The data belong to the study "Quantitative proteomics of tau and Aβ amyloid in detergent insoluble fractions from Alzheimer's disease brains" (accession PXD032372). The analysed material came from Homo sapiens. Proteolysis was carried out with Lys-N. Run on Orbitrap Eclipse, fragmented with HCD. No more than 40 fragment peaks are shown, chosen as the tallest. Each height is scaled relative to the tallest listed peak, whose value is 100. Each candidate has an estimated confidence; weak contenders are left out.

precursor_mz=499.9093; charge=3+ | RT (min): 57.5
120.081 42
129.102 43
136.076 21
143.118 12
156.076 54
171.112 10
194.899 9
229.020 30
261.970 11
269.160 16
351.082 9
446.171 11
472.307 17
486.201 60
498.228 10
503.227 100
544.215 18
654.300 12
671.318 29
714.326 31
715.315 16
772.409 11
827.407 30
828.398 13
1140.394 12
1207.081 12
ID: KEMNPALGIDC[Carbamidomethyl]LH
P(correct): 99%
Calculated mass: 1496.7116 Da
Share of listed intensity explained: 58%
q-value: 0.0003
Source protein: T-complex protein 1 subunit epsilon (CCT5, P48643)
Location: 483-495
Taxon: Homo sapiens
Neutral mass: 1496.706 Da
Residues the ladder does not order: K1-N4, P5-A6, G8-I9, D10-C11
Peak assignments: [(143.118, "internal LG-CO"), (156.076, "y1"), (171.112, "internal LG"), (269.160, "y2"), (446.171, "internal GIDC[Carbamidomethyl]"), (486.201, "b4-NH3"), (503.227, "b4"), (544.215, "y4"), (671.318, "b6"), (714.326, "y6"), (827.407, "y7")]